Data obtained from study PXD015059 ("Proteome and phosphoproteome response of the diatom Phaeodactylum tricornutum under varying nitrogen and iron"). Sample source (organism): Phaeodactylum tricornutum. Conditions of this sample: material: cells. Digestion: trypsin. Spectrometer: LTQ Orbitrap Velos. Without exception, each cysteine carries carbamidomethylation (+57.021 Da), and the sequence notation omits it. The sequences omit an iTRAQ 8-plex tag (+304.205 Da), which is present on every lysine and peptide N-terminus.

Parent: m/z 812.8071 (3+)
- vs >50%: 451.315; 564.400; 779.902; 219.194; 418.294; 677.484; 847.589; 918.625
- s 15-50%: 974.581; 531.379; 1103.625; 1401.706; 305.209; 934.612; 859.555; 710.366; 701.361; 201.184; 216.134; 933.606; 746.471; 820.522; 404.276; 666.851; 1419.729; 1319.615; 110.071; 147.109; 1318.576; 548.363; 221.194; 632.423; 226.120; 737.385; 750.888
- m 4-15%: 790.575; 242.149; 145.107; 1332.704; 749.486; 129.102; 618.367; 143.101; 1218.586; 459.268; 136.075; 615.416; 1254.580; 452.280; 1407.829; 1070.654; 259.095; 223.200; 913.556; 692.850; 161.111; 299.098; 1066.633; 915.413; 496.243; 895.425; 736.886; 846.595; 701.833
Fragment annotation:
451.315  y1
564.400  y2
677.484  y3
790.575  y4
847.589  y5
918.625  y6
418.294  b1
531.379  b2
632.423  b3
746.471  b4
859.555  b5
974.581  b6
1103.625  b7
1332.704  b9
1419.729  b10
1401.706  b10-H2O
242.149  int. AGL
305.209  tag ion
Peptide: ILTNLDENDSVAGLLLK
Confidence: 99%
Modified residues: only the fixed ones
Elemental formula: C94[13C]14H186N26[15N]2O34
Calculated monoisotopic mass: 2435.4097 Da
Matched intensity: 48%
Taxon: Phaeodactylum tricornutum
Order taken from the database: N8-D9